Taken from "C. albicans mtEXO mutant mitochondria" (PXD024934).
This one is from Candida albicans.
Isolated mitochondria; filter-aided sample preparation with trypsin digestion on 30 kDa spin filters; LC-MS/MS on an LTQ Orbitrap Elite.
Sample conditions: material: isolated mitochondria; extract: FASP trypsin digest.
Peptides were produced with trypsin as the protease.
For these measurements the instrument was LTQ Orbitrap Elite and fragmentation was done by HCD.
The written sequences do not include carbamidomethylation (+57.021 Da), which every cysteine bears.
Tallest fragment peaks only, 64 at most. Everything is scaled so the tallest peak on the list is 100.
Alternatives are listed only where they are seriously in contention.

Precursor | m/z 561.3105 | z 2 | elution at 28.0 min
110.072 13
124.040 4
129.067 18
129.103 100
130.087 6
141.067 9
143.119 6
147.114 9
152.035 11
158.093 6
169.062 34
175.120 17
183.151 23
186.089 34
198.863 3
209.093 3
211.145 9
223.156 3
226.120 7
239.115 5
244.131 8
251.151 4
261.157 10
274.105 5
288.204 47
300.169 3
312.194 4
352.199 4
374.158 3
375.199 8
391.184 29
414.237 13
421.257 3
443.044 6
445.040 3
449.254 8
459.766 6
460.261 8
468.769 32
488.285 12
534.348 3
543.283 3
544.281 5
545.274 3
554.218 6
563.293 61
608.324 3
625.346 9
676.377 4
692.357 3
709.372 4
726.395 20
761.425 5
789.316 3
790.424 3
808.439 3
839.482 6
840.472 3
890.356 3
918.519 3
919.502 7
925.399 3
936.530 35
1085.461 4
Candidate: GQPLTHLNNK, 99%
Modified residues: none | Molecular formula: C48H80N16O15 | Monoisotopic mass: 1120.5989 Da | Error: +6.7 ppm | Bond coverage: 8 of 9 | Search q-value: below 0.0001 | From protein: Delta(24(24(1)))-sterol reductase (ERG4, A0A1D8PJ25) | Protein's organism: Candida albicans | Observed mass: 1120.606 Da | Residues the ladder does not order: G1-Q2
Interpreted peaks:
110.072 13 [immonium H]
124.040 4 [?]
129.067 18 [?]
129.103 100 [y1-H2O]
130.087 6 [y1-NH3]
141.067 9 [?]
143.119 6 [?]
147.114 9 [y1]
152.035 11 [?]
158.093 6 [a2]
169.062 34 [b2-NH3]
175.120 17 [?]
183.151 23 [?]
186.089 34 [b2]
198.863 3 [?]
209.093 3 [?]
211.145 9 [?]
223.156 3 [?]
226.120 7 [?]
239.115 5 [?]
244.131 8 [y2-NH3]
251.151 4 [?]
261.157 10 [y2]
274.105 5 [?]
288.204 47 [?]
300.169 3 [?]
312.194 4 [int(PLT)]
352.199 4 [int(LTH)]
374.158 3 [?]
375.199 8 [y3]
391.184 29 [?]
414.237 13 [?]
421.257 3 [?]
443.044 6 [?]
445.040 3 [?]
449.254 8 [int(PLTH)]
459.766 6 [y8-H2O 2+]
460.261 8 [?]
468.769 32 [y8 2+]
488.285 12 [y4]
534.348 3 [?]
543.283 3 [?]
544.281 5 [?]
545.274 3 [?]
554.218 6 [?]
563.293 61 [?]
608.324 3 [y5-NH3]
625.346 9 [y5]
676.377 4 [int(PLTHLN)]
692.357 3 [?]
709.372 4 [y6-NH3]
726.395 20 [y6]
761.425 5 [?]
789.316 3 [?]
790.424 3 [?]
808.439 3 [?]
839.482 6 [y7]
840.472 3 [?]
890.356 3 [?]
918.519 3 [y8-H2O]
919.502 7 [y8-NH3]
925.399 3 [?]
936.530 35 [y8]
1085.461 4 [?]